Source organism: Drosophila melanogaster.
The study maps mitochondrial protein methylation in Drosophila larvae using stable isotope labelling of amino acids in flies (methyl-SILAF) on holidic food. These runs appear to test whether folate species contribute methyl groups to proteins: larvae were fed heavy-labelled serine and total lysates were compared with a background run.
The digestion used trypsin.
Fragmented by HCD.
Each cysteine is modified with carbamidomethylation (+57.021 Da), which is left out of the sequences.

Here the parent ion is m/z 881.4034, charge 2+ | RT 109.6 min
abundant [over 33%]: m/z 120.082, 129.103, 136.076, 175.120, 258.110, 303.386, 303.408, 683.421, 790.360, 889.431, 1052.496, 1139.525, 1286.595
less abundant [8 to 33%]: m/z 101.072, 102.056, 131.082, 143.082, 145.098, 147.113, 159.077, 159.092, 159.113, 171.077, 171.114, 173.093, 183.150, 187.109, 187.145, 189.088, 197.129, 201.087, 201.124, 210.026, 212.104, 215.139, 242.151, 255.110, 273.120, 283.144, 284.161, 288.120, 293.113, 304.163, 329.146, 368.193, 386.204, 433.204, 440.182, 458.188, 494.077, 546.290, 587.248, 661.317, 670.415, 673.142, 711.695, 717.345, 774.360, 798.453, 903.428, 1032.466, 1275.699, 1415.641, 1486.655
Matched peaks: imm. E (102.06) | imm. F (120.08) | internal-SA-CO (131.08) | imm. Y (136.08) | internal-SA (159.08) | b2-H2O (171.08) | internal-AE-CO (173.09) | y1 (175.12) | b2 (189.09) | internal-AE (201.09) | b3-H2O (258.11) | internal-SAE (288.12) | y2 (304.16) | b4-H2O (329.15) | y3 (433.20) | b5-H2O (458.19) | y4 (546.29) | y5 (661.32) | y6 (790.36) | y7 (889.43) | y8 (1052.50) | y9 (1139.53) | y10 (1286.60) | y11 (1415.64)
Peptide: STSAEFSYVEDIEER [90%]
Intensity explained: 53%
Taxon: Drosophila melanogaster
Observed mass: 1760.792 Da